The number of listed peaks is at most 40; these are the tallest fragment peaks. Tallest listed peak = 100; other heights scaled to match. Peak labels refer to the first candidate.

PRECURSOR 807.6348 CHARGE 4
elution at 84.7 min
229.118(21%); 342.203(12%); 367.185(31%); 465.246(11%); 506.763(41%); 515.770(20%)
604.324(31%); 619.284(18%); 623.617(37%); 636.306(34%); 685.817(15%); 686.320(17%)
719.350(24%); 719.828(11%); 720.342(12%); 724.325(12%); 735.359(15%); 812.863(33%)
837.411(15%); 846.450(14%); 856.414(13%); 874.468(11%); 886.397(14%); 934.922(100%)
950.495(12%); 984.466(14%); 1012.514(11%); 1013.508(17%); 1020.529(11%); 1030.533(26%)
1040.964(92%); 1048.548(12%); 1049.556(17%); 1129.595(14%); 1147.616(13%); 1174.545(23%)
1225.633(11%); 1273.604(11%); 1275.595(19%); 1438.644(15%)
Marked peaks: y5+ at 604.324 | y6+ +N(+0.98) at 719.350 | y7+ +H at 856.414 | y9+ +GA at 984.466 | y12+ +GSF at 1275.595 | y13+ +Y at 1438.644 | y13++ at 719.828 | y15++ +GE at 812.863 | y16++ +F at 886.397 | y17++ +P at 934.922 | y17+++ at 623.617 | y19++ +PD at 1040.964 | b5+ at 636.306 | b6++ +P at 367.185 | b7+ +L at 846.450 | b9+ +TT at 1048.548 | b10+ +V at 1147.616 | b5-NH3+ at 619.284 | b8-H2O++ at 465.246 | b9-H2O+ at 1030.533 | b9-H2O++ at 515.770 | b10-H2O+ at 1129.595
Top hit: QHLQEPLTTVPDPFGEYGSFGAHN(+0.98)NAMLR 95%
Modified residues: deamidation on N24
Calculated mass: 3226.5142 Da
Precursor error: -1.3 ppm
Bond coverage: 14 of 28
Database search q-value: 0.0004
Source protein: Lysine--tRNA ligase (lysS, A1B1N2)
Position in protein: 101-129
Protein's organism: Paracoccus denitrificans
Precursor neutral mass: 3226.510 Da

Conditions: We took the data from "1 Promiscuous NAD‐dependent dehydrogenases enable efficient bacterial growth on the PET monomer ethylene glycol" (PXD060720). Biological source: Paracoccus denitrificans SD1. Conditions of this sample: material: cells. Proteins were subjected to digestion with trypsin. Setup: Orbitrap Exploris 480, HCD.